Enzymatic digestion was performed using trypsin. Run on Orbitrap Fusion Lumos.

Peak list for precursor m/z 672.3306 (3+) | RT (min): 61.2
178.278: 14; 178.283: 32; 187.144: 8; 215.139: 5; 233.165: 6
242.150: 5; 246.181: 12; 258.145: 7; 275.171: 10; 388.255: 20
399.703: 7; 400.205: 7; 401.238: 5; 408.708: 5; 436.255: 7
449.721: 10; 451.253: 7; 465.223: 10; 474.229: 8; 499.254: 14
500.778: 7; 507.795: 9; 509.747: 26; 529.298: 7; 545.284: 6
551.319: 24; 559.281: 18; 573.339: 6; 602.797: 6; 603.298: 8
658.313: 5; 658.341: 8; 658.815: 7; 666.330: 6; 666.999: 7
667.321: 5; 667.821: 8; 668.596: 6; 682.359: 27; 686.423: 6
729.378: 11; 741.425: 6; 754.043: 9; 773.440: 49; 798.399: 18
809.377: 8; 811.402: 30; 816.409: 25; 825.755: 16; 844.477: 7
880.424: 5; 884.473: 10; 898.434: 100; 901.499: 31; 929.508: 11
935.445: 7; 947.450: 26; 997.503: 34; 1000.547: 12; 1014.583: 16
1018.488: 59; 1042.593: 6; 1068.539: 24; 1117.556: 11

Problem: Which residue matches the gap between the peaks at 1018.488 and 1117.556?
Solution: Spacing 99.068 -> valine (V), residue mass 99.068.

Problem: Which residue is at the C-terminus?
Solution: Lysine, symbol K.

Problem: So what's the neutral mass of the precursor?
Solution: From (m/z − 1.00728) × 3 we get 2013.970 Da.

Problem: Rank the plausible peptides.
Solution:
#1 KTDAIEASMAVSEMYLQK: secure

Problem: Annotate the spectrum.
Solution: 242.150 -> internal-LQ; 258.145 -> y2-NH3+; 275.171 -> y2+; 388.255 -> y3+; 399.703 -> b8-H2O++; 400.205 -> b8-H2O++ isotope; 408.708 -> b8++; 449.721 -> y7++; 465.223 -> b9-H2O++; 474.229 -> b9++; 499.254 -> y8++; 509.747 -> b10++; 529.298 -> b5+; 551.319 -> y4+; 559.281 -> b11++; 602.797 -> b12++; 603.298 -> b12++ isotope; 658.313 -> b13-H2O++; 658.341 -> b6+; 658.815 -> b13-H2O++ isotope; 666.330 -> parent-H2O+++; 667.321 -> b13++; 667.821 -> b13++ isotope; 682.359 -> y5+; 729.378 -> b7+; 798.399 -> b8-H2O+; 811.402 -> y6+; 816.409 -> b8+; 880.424 -> y7-H2O+; 898.434 -> y7+; 947.450 -> b9+; 997.503 -> y8+; 1018.488 -> b10+; 1068.539 -> y9+; 1117.556 -> b11+

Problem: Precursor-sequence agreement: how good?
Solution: Expected m/z 672.3323; deviation -2.6 ppm.

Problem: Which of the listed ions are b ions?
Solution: b5, b6, b7, b8, b9, b10, b11, b12 and b13.